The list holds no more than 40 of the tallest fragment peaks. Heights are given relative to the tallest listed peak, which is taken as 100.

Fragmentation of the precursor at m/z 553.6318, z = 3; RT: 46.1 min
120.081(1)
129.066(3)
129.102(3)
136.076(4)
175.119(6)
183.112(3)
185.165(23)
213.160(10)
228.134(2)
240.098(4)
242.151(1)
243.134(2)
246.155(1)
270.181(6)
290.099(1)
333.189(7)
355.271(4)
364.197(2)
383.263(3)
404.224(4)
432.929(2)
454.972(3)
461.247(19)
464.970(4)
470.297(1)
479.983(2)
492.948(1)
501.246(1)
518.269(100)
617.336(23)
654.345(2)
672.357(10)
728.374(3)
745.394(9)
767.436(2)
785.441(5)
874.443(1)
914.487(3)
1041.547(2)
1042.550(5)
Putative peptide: VIGLSSDLQ[Deamidated]QVGGASAR 65%; else VIGLSSDLQQVGGASAR via the M+1 peak 25%
Protein match: Eukaryotic translation initiation factor 3 subunit F (EIF3F, O00303) | Protein positions: 262-278 | Observed mass: 1657.874 Da
Identified fragments (best match):
120.081(1) <none>
129.066(3) <internal-GA>
129.102(3) <none>
136.076(4) <none>
175.119(6) <y1>
183.112(3) <none>
185.165(23) <a2>
213.160(10) <b2>
228.134(2) <internal-QV>
240.098(4) <none>
242.151(1) <none>
243.134(2) <internal-LQ[Deamidated]>
246.155(1) <y2>
270.181(6) <b3>
290.099(1) <internal-SSD>
333.189(7) <y3>
355.271(4) <a4>
364.197(2) <y8-H2O 2+>
383.263(3) <b4>
404.224(4) <y4>
432.929(2) <none>
454.972(3) <none>
461.247(19) <y5>
464.970(4) <none>
470.297(1) <b5>
479.983(2) <none>
492.948(1) <none>
501.246(1) <y6-NH3>
518.269(100) <y6>
617.336(23) <y7>
654.345(2) <b7-H2O>
672.357(10) <b7>
728.374(3) <y8-NH3>
745.394(9) <y8>
767.436(2) <b8-H2O>
785.441(5) <b8>
874.443(1) <y9>
914.487(3) <b9>
1041.547(2) <none>
1042.550(5) <b10>

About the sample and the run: Sample organism: Homo sapiens. enzyme=trypsin. How were the ions fragmented? By HCD.